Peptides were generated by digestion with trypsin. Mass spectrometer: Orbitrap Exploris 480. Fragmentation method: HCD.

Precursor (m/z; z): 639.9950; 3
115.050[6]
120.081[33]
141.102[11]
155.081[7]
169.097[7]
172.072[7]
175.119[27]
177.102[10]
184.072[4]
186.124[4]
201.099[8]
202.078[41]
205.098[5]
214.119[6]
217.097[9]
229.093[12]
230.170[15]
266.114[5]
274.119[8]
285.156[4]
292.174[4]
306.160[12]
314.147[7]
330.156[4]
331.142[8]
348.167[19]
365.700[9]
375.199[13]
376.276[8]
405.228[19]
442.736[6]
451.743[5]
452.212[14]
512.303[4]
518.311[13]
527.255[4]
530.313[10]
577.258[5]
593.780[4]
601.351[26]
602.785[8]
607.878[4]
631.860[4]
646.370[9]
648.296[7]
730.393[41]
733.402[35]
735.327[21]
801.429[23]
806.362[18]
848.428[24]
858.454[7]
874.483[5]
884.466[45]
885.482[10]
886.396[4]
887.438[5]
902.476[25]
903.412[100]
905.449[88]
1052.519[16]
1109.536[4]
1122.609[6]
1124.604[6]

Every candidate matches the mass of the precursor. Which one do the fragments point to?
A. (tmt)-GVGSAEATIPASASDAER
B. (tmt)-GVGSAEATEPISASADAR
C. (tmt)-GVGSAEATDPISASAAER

The answer is (tmt)-GVGSAEATIPASASDAER, option A.

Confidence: secure, 99%
Marked peaks: int. PA-CO at 141.102 | int. PA at 169.097 | y1 at 175.119 | whole tag at 230.170 | y3 at 375.199 | y9^2 at 452.212 | b4-H2O at 512.303 | b4 at 530.313 | y5 at 577.258 | b5 at 601.351 | y6 at 648.296 | b6 at 730.393 | y7 at 735.327 | b7 at 801.429 | y8 at 806.362 | a8 at 874.483 | b8-H2O at 884.466 | y9-NH3 at 886.396 | b8 at 902.476 | y9 at 903.412